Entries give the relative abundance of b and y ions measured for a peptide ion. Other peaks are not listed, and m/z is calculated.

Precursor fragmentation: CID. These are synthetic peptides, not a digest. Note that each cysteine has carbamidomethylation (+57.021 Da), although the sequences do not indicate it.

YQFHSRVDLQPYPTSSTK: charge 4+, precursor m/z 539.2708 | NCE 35
262.140 1 y5++
288.632 1 b4++
292.129 1 b2
310.666 11 y6++
335.193 1 y3
345.167 1 b8+++
392.198 1 y7++
410.198 1 b6++
422.225 1 y4
425.547 19 b10+++
440.724 11 y8++
457.898 25 b11+++
497.932 2 y13+++
512.253 87 b12+++
517.246 2 b8++
523.272 2 y5
526.942 1 y14+++
561.295 2 y10++
573.788 1 b9++
576.257 1 b4
578.286 1 b14+++
618.809 1 y11++
620.325 100 y6
637.817 70 b10++
663.289 1 b5
664.338 1 y17+++
668.343 1 y12++
669.990 1 b17+++
686.344 32 b11++
746.394 1 y13++
767.875 7 b12++
783.388 1 y7
819.390 1 b6
866.926 1 b14++
880.441 4 y8
910.442 1 b15++
1008.500 1 y9
1033.485 1 b8
1274.628 1 b10

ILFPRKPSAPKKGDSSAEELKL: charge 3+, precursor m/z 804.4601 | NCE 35
227.175 1 b2
260.197 3 y2
314.202 1 b5++
316.187 1 y5++
373.281 3 y3
374.244 1 b3
470.292 1 b8++
471.297 1 b4
496.251 2 y9++
502.324 2 y4
554.337 1 b10++
588.809 2 y11++
618.385 15 b11++
627.398 2 b5
631.366 1 y5
682.432 21 b12++
701.383 7 y13++
702.403 2 y6
710.943 2 b13++
755.493 6 b6
768.456 21 b14++
780.417 3 y15++
789.435 6 y7
828.944 1 y16++
852.545 1 b7
855.489 1 b16++
876.467 7 y8
891.007 5 b17++
892.991 2 y17++
939.577 1 b8
955.528 15 b18++
991.494 2 y9
1010.615 17 b9
1020.050 49 b19++
1048.516 10 y10
1076.592 100 b20++
1093.102 7 y20++
1107.667 1 b10
1140.639 2 b21++
1149.644 1 y21++
1176.611 5 y11
1235.762 3 b11
1304.706 1 y12
1363.857 1 b12
1401.758 1 y13
1472.796 1 y14
1559.828 1 y15
1709.970 1 b16

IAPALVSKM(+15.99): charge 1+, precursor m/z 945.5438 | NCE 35
282.181 6 b3
294.148 4 y2
353.218 18 b4
381.180 35 y3
466.302 24 b5
480.249 12 y4
565.371 61 b6
593.333 8 y5
652.403 24 b7
664.370 1 y6
761.423 100 y7
780.498 43 b8
832.460 2 y8

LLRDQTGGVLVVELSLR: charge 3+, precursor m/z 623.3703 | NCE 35
175.119 1 y1
188.121 1 y3++
227.175 9 b2
288.203 38 y2
309.184 1 y5++
358.719 7 y6++
364.208 1 b6++
375.235 61 y3
383.277 4 b3
392.719 1 b7++
408.253 8 y7++
421.230 2 b8++
464.795 20 y8++
470.764 30 b9++
488.319 42 y4
498.303 6 b4
514.329 6 y9++
527.306 45 b10++
571.351 6 y11++
576.840 66 b11++
617.362 66 y5
626.362 2 b5
626.375 2 b12++
690.896 80 b13++
716.430 96 y6
727.410 7 b6
743.417 5 y14++
747.438 81 b14++
784.431 6 b7
790.954 100 b15++
815.499 48 y7
821.468 8 y15++
841.453 8 b8
928.583 17 y8
940.521 25 b9
1027.651 1 y9
1053.605 10 b10
1084.672 1 y10
1141.694 1 y11
1152.674 4 b11
1380.785 1 b13

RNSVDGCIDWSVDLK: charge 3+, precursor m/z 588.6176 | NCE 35
179.595 1 b3++
229.130 6 b4++
260.197 14 y2
271.151 3 b2
281.166 1 y5++
315.154 6 b6++
358.183 6 b3
374.205 15 y6++
375.224 22 y3
395.169 15 b7++
431.719 26 y7++
451.711 54 b8++
457.252 31 b4
474.292 34 y4
488.261 20 y8++
509.225 47 b9++
561.324 100 y5
568.276 23 y9++
572.279 32 b5
596.787 3 y10++
602.264 35 b10++
629.300 9 b6
645.780 15 b11++
654.300 8 y11++
695.314 25 b12++
703.835 10 y12++
747.351 53 y13++
747.404 53 y6
752.828 24 b13++
789.331 45 b7
804.372 7 y14++
809.370 48 b14++
862.430 96 y7
902.415 22 b8
975.515 15 y8
1017.442 7 b9
1135.545 1 y9
1307.594 1 y11

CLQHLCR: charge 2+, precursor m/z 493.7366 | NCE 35
175.119 17 y1
270.123 4 b4++
274.122 24 b2
293.150 8 y4++
357.179 7 y5++
402.181 29 b3
406.681 16 b6++
413.721 34 y6++
448.234 59 y3
539.240 19 b4
585.293 100 y4
652.324 25 b5
713.351 68 y5
812.354 21 b6
826.435 1 y6

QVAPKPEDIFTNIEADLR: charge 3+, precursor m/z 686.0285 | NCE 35
202.119 1 y3++
228.134 3 b2
288.203 13 y2
299.171 3 b3
302.158 2 y5++
311.190 1 b6++
358.701 4 y6++
396.224 1 b4
403.230 12 y3
415.722 6 y7++
433.224 1 b8++
466.246 12 y8++
474.267 34 y4
489.766 3 b9++
524.319 2 b5
539.780 13 y9++
563.301 10 b10++
596.322 10 y10++
603.310 100 y5
613.824 14 b11++
621.372 3 b6
653.836 18 y11++
670.846 17 b12++
716.394 27 y6
718.357 44 y12++
727.388 36 b13++
750.414 2 b7
766.883 5 y13++
791.909 12 b14++
827.428 9 b15++
830.437 32 y7
865.441 2 b8
879.457 20 y15++
884.941 4 b16++
914.976 31 y16++
931.484 22 y8
941.483 5 b17++
964.510 2 y17++
978.525 6 b9
1078.553 10 y9
1125.594 4 b10
1191.637 4 y10
1226.642 1 b11
1306.664 1 y11
1340.684 1 b12
1435.706 1 y12
1532.759 1 y13
1653.848 1 b15

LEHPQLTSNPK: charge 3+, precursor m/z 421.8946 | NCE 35
147.113 1 y1
190.600 1 b3++
223.124 1 y4++
243.134 11 b2
244.166 6 y2
273.648 9 y5++
303.156 21 b5++
330.190 4 y6++
358.208 2 y3
359.698 17 b6++
380.193 64 b3
394.219 1 y7++
410.222 50 b7++
442.745 100 y8++
445.241 36 y4
453.738 1 b8++
477.246 1 b4
510.759 2 b9++
511.275 19 y9++
546.288 59 y5
559.285 1 b10++
575.796 43 y10++
605.304 24 b5
659.372 25 y6
718.388 8 b6
787.431 1 y7
819.436 1 b7
884.484 5 y8
906.468 1 b8
1020.511 1 b9
1021.543 1 y9

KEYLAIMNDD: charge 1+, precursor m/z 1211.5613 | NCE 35
363.115 2 y3
421.208 5 b3
494.155 11 y4
534.292 20 b4
605.329 42 b5
607.239 8 y5
678.276 10 y6
718.413 100 b6
791.360 14 y7
849.454 60 b7
954.424 7 y8
963.497 20 b8
1078.524 39 b9
1083.466 5 y9

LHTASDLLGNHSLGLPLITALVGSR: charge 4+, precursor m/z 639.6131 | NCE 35
212.121 1 b4++
251.150 1 b2
262.151 8 y2
266.166 1 y5++
313.151 1 b6++
319.172 38 y3
352.198 3 b3
352.208 3 y7++
387.200 1 b11+++
408.751 2 y8++
416.211 1 b12+++
418.241 27 y4
423.235 1 b4
426.235 1 b8++
453.905 1 b13+++
472.913 2 b14+++
510.267 2 b5
510.607 2 b15+++
511.975 1 y15+++
513.819 8 y10++
531.325 32 y5
542.958 12 b16+++
549.990 1 y16+++
568.997 1 y17+++
570.361 2 y11++
580.653 8 b17+++
598.872 1 y12++
602.362 12 y6
618.348 19 b18+++
644.386 1 y19+++
652.030 11 b19+++
655.414 1 y13++
675.709 19 b20+++
680.354 1 b13++
682.728 1 y20+++
698.930 1 y14++
703.410 13 y7
708.865 4 b14++
713.404 77 b21+++
735.418 1 y22+++
738.378 1 b7
746.427 100 b22+++
765.407 54 b15++
765.434 54 b23+++
767.459 2 y15++
769.101 2 y23+++
794.444 8 b24+++
813.934 2 b16++
814.787 1 y24+++
816.494 3 y8
824.481 1 y16++
851.462 1 b8
852.991 3 y17++
870.476 25 b17++
908.484 1 b9
927.018 8 b18++
977.541 3 b19++
1013.060 12 b20++
1022.527 1 b10
1026.631 1 y10
1067.105 1 y21++
1069.602 9 b21++
1102.624 1 y22++
1359.702 1 b13
1529.807 1 b15

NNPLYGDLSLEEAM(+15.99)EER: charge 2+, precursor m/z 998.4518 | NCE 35
304.162 1 y2
326.146 1 b3
433.204 3 y3
439.230 3 b4
555.243 1 y9++
580.240 5 y4
602.293 6 b5
651.277 9 y5
659.315 2 b6
669.298 1 y11++
774.342 3 b7
779.341 2 y13++
780.319 14 y6
835.883 1 y14++
884.409 100 y15++
887.426 9 b8
909.362 21 y7
941.430 4 y16++
974.458 5 b9
1022.446 13 y8
1087.542 3 b10
1109.478 30 y9
1216.584 6 b11
1222.562 10 y10
1337.589 7 y11
1345.627 5 b12
1394.610 43 y12
1416.664 3 b13
1557.674 17 y13
1563.700 2 b14
1670.758 2 y14
1692.742 1 b15
1767.811 3 y15
1821.785 2 b16

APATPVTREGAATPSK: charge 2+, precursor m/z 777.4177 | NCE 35
234.145 2 y2
240.134 1 b3
331.198 51 y3
341.182 9 b4
397.730 1 b8++
432.245 12 y4
438.235 1 b5
458.746 1 y9++
462.251 1 b9++
490.762 2 b10++
503.282 4 y5
509.270 2 y10++
526.280 2 b11++
537.303 2 b6
558.804 1 y11++
561.799 3 b12++
574.320 3 y6
607.330 31 y12++
612.323 6 b13++
631.341 12 y7
638.351 2 b7
657.854 35 y13++
660.849 3 b14++
693.373 19 y14++
704.365 8 b15++
741.899 42 y15++
760.384 18 y8
794.452 4 b8
916.485 5 y9
923.495 12 b9
980.516 5 b10
1017.532 11 y10
1051.553 16 b11
1116.601 4 y11
1122.590 34 b12
1213.654 87 y12
1223.638 100 b13
1314.701 11 y13
1320.691 1 b14
1385.738 8 y14
1407.723 4 b15

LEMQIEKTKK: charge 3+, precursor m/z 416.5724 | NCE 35
147.113 1 y1
188.631 1 y3++
243.134 20 b2
252.679 1 y4++
275.208 1 y2
317.200 1 y5++
374.174 2 b3
376.255 1 y3
436.731 1 b7++
437.771 3 y7++
487.255 1 b8++
503.292 100 y8++
504.350 53 y4
551.302 3 b9++
567.813 56 y9++
615.317 1 b5
633.393 1 y5
744.360 1 b6
746.477 2 y6
872.455 1 b7
874.536 1 y7
973.502 1 b8

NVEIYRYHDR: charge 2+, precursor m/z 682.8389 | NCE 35
214.119 4 b2
290.146 3 y2
343.161 7 b3
373.688 1 y5++
427.205 3 y3
455.220 5 y6++
456.245 7 b4
511.762 31 y7++
538.270 3 b8++
576.283 4 y8++
590.268 15 y4
595.783 5 b9++
619.309 8 b5
746.369 1 y5
775.410 9 b6
909.433 2 y6
938.473 4 b7
1022.517 1 y7
1075.532 7 b8
1151.559 1 y8
1190.559 100 b9